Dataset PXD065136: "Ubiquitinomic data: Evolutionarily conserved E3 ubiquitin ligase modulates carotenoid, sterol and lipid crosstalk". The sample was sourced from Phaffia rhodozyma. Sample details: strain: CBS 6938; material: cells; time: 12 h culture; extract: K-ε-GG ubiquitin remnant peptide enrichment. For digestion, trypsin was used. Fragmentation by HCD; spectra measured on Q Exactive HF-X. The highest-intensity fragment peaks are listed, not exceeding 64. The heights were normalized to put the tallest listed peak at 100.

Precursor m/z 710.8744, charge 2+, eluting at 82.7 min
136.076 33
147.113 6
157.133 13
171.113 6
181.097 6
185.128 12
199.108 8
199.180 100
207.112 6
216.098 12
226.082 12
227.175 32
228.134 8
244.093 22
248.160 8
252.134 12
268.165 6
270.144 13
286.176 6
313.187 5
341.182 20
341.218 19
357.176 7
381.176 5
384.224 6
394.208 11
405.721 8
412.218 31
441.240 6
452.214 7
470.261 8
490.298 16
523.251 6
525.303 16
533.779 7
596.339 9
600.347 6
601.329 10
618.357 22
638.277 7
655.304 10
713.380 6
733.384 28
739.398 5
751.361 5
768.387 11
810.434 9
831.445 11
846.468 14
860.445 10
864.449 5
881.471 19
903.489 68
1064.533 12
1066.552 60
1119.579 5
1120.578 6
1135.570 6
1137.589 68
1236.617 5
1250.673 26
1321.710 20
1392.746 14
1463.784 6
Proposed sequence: ALTAGFFMQVAHK
Match confidence: confident
Other candidates: none
Modified residues: none; Calculated mass: 1419.7333 Da; Error: +0.7 ppm; Intensity explained: 8%; Backbone bonds with an ion: 6 of 12; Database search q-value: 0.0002; Protein match: RNA helicase (A0A0F7SK63); Residues: 623-635; Taxon: Phaffia rhodozyma; Precursor neutral mass: 1419.734 Da; Residues the ladder does not order: A1-L2, G5-F6, M8-H12
Ions assigned:
136.076 33 none
147.113 6 y1
157.133 13 a2
171.113 6 none
181.097 6 none
185.128 12 b2
199.108 8 none
199.180 100 none
207.112 6 none
216.098 12 none
226.082 12 none
227.175 32 none
228.134 8 none
244.093 22 none
248.160 8 none
252.134 12 none
268.165 6 b3-H2O
270.144 13 none
286.176 6 b3
313.187 5 none
341.182 20 none
341.218 19 none
357.176 7 none
381.176 5 none
384.224 6 none
394.208 11 none
405.721 8 none
412.218 31 none
441.240 6 none
452.214 7 none
470.261 8 none
490.298 16 none
523.251 6 none
525.303 16 none
533.779 7 none
596.339 9 none
600.347 6 none
601.329 10 none
618.357 22 none
638.277 7 none
655.304 10 none
713.380 6 y6
733.384 28 none
739.398 5 none
751.361 5 none
768.387 11 none
810.434 9 none
831.445 11 none
846.468 14 none
860.445 10 y7
864.449 5 none
881.471 19 none
903.489 68 none
1064.533 12 y9
1066.552 60 none
1119.579 5 none
1120.578 6 none
1135.570 6 y10
1137.589 68 none
1236.617 5 y11
1250.673 26 none
1321.710 20 none
1392.746 14 none
1463.784 6 none